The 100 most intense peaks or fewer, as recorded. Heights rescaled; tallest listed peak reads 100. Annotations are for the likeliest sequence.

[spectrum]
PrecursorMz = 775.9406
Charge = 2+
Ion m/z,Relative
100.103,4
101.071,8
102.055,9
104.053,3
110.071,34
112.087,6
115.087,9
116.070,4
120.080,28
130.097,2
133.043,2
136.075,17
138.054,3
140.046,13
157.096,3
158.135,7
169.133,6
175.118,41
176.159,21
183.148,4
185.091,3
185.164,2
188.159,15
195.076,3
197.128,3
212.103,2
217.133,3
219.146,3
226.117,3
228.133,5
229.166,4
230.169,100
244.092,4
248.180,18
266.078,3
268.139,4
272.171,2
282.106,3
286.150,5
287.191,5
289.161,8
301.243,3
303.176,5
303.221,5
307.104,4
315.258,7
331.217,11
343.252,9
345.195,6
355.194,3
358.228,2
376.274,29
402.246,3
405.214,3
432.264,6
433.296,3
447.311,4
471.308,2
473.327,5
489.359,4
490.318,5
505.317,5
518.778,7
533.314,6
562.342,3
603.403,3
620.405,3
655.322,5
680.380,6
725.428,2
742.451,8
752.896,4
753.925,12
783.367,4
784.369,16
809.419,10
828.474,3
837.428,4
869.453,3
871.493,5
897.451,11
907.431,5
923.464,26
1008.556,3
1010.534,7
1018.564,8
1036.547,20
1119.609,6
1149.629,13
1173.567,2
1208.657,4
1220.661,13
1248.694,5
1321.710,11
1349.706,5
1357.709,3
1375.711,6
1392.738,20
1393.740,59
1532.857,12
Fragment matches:
175.118	y1 +R
303.176	y2 +Q
402.246	y3 +V
742.451	y6 +NLL
871.493	y7 +E
1018.564	y8 +F
1119.609	y9 +T
1220.661	y10 +T
331.217	b1 +[+229.1629]-T
432.264	b2 +T
533.314	b3 +T
680.380	b4 +F
809.419	b5 +E
923.464	b6 +N
1036.547	b7 +L
1149.629	b8 +L
1248.694	b9 +V
286.150	y2-NH3
725.428	y6-NH3
303.221	a1
505.317	a3
1008.556	a7
101.071	imm. Q
102.055	imm. E
112.087	imm. R-NH3
120.080	imm. F
230.169	intact tag
Leading candidate: [+229.1629]-TTTFENLLVQR
Assignment confidence: 0.99
Modified residues: a TMT 6/10/11-plex tag on the N-terminus
Calculated monoisotopic mass: 1549.8667 Da
Mass error: -0.0 ppm
Bonds covered: 10 of 10
Protein match: Vacuolar protein sorting-associated protein 53 homolog (NEMVEDRAFT_v1g115608, A7SEW1)
Position in protein: 327-337
Order not shown by the fragments: none

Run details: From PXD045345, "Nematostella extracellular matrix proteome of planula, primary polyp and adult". Taxonomy: Nematostella vectensis. The sample: material: decellularized mesoglea (extracellular matrix). Digestion protease: trypsin. Note that the instrument was Q Exactive.